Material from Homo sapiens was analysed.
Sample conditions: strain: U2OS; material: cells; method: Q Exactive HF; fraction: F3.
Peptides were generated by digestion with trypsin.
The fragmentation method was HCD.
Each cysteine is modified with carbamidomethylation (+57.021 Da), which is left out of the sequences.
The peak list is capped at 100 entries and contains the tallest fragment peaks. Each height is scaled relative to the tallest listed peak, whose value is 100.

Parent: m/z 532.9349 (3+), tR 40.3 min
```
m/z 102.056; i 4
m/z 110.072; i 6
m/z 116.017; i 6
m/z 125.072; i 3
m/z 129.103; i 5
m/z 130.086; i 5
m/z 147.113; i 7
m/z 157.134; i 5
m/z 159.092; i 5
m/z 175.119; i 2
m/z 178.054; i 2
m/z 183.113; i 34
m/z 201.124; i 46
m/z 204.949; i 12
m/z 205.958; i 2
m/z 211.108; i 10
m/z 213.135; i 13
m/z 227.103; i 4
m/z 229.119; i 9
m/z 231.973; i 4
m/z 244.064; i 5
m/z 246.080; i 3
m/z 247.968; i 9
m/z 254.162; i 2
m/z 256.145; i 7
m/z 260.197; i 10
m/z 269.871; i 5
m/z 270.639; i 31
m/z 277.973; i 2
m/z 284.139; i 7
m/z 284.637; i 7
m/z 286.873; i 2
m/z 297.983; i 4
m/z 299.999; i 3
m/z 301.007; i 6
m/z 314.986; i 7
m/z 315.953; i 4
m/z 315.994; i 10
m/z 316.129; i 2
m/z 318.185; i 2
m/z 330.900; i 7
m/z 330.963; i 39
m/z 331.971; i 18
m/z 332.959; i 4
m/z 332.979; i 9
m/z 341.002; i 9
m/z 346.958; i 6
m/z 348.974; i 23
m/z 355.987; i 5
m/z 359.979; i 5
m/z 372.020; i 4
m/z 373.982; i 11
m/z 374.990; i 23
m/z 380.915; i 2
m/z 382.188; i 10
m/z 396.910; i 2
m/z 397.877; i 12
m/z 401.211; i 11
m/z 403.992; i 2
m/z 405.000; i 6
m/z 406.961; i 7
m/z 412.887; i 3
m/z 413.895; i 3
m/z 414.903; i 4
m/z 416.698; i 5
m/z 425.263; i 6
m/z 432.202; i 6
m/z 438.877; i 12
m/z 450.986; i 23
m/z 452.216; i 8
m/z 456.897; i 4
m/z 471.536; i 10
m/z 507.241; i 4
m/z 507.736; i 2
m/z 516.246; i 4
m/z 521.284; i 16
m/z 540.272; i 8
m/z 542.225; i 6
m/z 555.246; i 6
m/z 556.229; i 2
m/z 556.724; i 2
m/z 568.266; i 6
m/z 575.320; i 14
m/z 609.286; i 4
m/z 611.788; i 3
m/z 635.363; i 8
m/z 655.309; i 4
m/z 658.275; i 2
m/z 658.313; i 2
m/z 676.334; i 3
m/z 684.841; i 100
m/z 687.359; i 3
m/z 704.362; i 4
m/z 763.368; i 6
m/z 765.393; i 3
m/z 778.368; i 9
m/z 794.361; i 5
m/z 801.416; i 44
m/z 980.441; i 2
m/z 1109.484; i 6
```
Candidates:
1) EVPRGPCPEWELK (confident)
Modified residues: only the fixed ones; Bonds covered: 6 of 12
Fragment ions: 684.841 [y_11(2+)], 201.124 [a_2], 801.416 [y_6], 521.284 [b_5-H2O], 575.320 [y_4], 401.211 [y_6(2+)], 260.197 [y_2], 211.108 [b_2-H2O], 229.119 [b_2], 778.368 [b_7-H2O], 147.113 [y_1], 542.225 [internal PEWE], 568.266 [internal PRGPC], 129.103 [y_1-H2O], 159.092 [imm(W)], 130.086 [y_1-NH3], 704.362 [y_5], 456.897 [y_11(3+)], 655.309 [internal PEWEL], 102.056 [a_1], 676.334 [y_11-NH3(2+)]